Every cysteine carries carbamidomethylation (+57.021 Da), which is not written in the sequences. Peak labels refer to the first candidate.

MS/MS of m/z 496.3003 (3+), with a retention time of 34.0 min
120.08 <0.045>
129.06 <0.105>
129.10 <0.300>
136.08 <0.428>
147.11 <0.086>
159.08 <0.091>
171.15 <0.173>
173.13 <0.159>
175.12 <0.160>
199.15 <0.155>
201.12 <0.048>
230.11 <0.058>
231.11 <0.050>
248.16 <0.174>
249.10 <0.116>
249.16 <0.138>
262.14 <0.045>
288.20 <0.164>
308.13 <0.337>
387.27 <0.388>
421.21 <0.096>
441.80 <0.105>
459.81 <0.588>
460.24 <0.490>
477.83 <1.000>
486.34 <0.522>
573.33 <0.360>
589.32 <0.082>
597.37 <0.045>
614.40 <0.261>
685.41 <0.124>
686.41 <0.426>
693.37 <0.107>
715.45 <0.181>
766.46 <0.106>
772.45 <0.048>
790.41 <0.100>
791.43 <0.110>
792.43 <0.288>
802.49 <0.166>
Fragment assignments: {"175.12": "y1 +R", "288.20": "y2 +L", "387.27": "y3 +V", "486.34": "y4 +V", "614.40": "y5 +Q", "715.45": "y6 +T", "802.49": "y7 +S", "129.10": "b2^2+ +KK", "685.41": "b6", "772.45": "b7 +S", "597.37": "y5-NH3"}
Match: KKPMSLSTQVVLR (99%)
PTMs: none | Monoisotopic mass: 1485.8701 Da | Precursor error: +6.0 ppm | Taxon: Homo sapiens

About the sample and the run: organism=Homo sapiens. Ions fragmented via HCD.